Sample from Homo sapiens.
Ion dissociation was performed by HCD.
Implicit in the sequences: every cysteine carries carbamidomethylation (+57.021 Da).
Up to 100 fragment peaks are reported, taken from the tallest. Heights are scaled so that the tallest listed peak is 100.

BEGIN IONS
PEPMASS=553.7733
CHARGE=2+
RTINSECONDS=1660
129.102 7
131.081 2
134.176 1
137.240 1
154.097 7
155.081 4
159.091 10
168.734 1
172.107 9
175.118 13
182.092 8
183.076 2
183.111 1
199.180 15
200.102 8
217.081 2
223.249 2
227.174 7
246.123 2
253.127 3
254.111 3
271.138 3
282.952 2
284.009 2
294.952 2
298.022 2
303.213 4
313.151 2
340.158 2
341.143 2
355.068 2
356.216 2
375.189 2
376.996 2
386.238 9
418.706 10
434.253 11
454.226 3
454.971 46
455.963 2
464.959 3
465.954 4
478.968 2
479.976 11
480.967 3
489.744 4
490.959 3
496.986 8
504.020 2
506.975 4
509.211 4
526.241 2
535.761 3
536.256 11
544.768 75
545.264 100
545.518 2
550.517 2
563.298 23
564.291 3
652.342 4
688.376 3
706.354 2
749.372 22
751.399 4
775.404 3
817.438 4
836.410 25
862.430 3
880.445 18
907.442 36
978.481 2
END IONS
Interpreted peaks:
175.118  y1
303.213  y2
434.253  y3
563.298  y4
749.372  y5
375.189  y5 2+
836.410  y6
418.706  y6 2+
907.442  y7
454.226  y7 2+
978.481  y8
489.744  y8 2+
200.102  b2
271.138  b3
182.092  b2-H2O
183.076  b2-NH3
253.127  b3-H2O
254.111  b3-NH3
340.158  b4-H2O
341.143  b4-NH3
526.241  b5-H2O
172.107  a2
544.768  precursor-H2O 2+
545.264  precursor-NH3 2+
159.091  immonium W
Rank 1: QAASWEMKR (prob. 0.99)
Molecular formula: C47H75N15O14S | Theoretical neutral mass: 1105.5339 Da | Error: -1.6 ppm | Intensity explained: 62% | Bonds covered: 8 of 8 | Observed mass: 1105.532 Da